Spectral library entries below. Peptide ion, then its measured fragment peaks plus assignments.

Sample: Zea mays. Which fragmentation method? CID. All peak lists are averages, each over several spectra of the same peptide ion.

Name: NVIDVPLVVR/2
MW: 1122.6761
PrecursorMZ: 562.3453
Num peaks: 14
186.121 6 a2
214.115 7 b2
327.197 7 b3
442.224 9 b4
486.330 4 y4
566.357 5 y5-17
583.384 68 y5
682.451 42 y6
717.311 3
797.476 88 y7
826.489 7
910.560 100 y8
913.433 7
1019.613 10
How sure: 99%

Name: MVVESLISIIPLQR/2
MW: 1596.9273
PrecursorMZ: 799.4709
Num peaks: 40
231.109 10 b2
330.179 5 b3
352.684 4
431.224 5
496.275 5 y4-17
512.281 6
513.306 80 y4
528.242 11 b5-18
546.255 14 b5
560.265 4
591.282 4
613.330 6
626.387 42 y5
631.340 6 a6
641.321 26 b6-18
651.357 3
659.335 19 b6
673.352 4
728.354 7
739.471 32 y6
743.431 13
745.438 6
772.414 16 b7
782.429 4
788.777 9
789.112 10
826.503 100 y7
841.438 16 b8-18
842.500 6
859.447 6 b8
865.144 4
902.829 4
935.824 3
939.586 55 y8
954.518 13 b9-18
1052.669 16 y9
1053.659 8 y9 M+1
1086.622 4
1139.697 17 y10
1268.738 9 y11
How sure: 99%

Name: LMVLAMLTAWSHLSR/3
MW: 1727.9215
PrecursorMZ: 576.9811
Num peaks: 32
262.147 12 y2
284.191 28 internal VLA
345.195 20
400.195 8
433.205 11
470.234 13 y8-18^2
479.745 10
488.246 8
512.281 49 y4
528.316 8 b5
535.782 15 y9^2
546.271 6
579.228 3
580.281 6
588.311 8
599.319 43 y5
601.302 25 y10^2
628.814 9
636.818 17 y11^2
670.443 6
693.357 19 y12^2
693.871 17
735.402 11
742.897 21 y13^2
785.394 64 y6
856.432 58 y7
858.434 9
957.479 100 y8
1070.568 23 y9
1201.606 15 y10
1273.647 20
1385.722 8 y12
How sure: 99%

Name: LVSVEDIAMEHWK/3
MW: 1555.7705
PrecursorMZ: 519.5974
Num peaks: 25
333.184 12 y2
344.138 9 internal VED
431.170 28 internal SVED
469.178 12 internal AMEH
470.243 22 y3
516.259 10
526.241 11
544.254 10
570.751 18 y9-18^2
579.757 20 y9^2
599.285 28 y4
627.260 7
629.290 17 y10^2
643.320 15 b6
655.257 12
672.806 44 y11^2
697.287 6
722.339 12 y12^2
730.323 56 y5
801.359 100 y6
826.327 9
914.442 29 y7
1029.469 42 y8
1140.502 9 y9-18
1158.510 45 y9
How sure: 99%